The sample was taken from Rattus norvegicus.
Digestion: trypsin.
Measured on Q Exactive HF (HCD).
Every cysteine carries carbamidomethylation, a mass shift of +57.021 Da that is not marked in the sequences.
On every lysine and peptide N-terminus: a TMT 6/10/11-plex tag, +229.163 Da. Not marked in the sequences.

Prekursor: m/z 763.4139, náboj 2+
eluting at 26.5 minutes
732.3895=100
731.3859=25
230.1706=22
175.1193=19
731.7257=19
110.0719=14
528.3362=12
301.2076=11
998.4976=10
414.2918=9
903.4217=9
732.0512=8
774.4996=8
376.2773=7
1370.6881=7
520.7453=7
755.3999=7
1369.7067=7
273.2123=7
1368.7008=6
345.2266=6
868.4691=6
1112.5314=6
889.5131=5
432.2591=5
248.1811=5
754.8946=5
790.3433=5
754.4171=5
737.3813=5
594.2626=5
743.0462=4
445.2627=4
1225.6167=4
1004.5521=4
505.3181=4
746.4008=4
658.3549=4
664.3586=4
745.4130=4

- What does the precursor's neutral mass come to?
  It is 1524.813 Da, since (m/z − 1.00728) × 2 gives that value.

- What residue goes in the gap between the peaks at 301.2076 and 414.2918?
  A gap of 113.0842 fits leucine or isoleucine (L/I), residue mass 113.0841.

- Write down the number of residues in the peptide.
  Residues: 12.

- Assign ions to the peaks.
  175.1193 -> y1 | 230.1706 -> intact tag | 273.2123 -> a1 | 301.2076 -> b1 | 345.2266 -> y3 | 414.2918 -> b2 | 432.2591 -> y4 | 528.3362 -> b3 | 658.3549 -> y6 | 754.4171 -> b5 | 754.8946 -> p-NH3++ | 755.3999 -> p-NH3++ isotope | 868.4691 -> b6 | 998.4976 -> y9 | 1112.5314 -> y10 | 1225.6167 -> y11

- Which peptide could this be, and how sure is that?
  AINPENPESVAR [99%]